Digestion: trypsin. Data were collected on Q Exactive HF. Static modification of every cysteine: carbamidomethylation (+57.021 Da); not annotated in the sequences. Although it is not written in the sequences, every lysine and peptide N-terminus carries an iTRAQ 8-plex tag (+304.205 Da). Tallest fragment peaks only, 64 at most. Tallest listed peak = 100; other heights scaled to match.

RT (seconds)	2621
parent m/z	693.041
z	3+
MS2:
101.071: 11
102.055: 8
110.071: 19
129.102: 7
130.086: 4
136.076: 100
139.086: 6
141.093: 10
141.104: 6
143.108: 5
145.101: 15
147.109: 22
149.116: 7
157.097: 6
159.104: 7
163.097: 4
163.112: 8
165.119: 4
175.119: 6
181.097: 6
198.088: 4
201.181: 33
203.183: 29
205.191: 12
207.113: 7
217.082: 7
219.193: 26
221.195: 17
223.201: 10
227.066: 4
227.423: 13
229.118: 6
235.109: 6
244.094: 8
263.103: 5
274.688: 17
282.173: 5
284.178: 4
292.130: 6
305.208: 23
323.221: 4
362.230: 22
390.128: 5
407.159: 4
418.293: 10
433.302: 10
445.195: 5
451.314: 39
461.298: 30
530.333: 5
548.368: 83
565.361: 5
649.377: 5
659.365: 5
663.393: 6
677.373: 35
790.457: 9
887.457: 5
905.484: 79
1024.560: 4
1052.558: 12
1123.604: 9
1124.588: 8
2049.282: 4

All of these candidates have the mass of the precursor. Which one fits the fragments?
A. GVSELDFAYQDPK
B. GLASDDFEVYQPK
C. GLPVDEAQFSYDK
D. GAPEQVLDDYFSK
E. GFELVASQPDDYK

Select A (GVSELDFAYQDPK). Number of matched b and y ions: 11 for A, 4 for B, 2 for C, 4 for D and 2 for E.

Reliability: 0.99
Fragment annotation:
- y(1), 451.314
- y(2), 548.368
- y(2)++, 274.688
- y(3), 663.393
- b(1), 362.230
- b(2), 461.298
- b(4), 677.373
- b(5), 790.457
- b(6), 905.484
- b(7), 1052.558
- b(8), 1123.604
- b(4)-H2O, 659.365
- a(2), 433.302
- a(4), 649.377
- a(7), 1024.560
- int. AY-CO, 207.113
- int. SE, 217.082
- int. LD, 229.118
- int. AY, 235.109
- int. DF, 263.103
- int. YQ, 292.130
- imm. Q, 101.071
- imm. E, 102.055
- imm. Y, 136.076
- tag ion, 305.208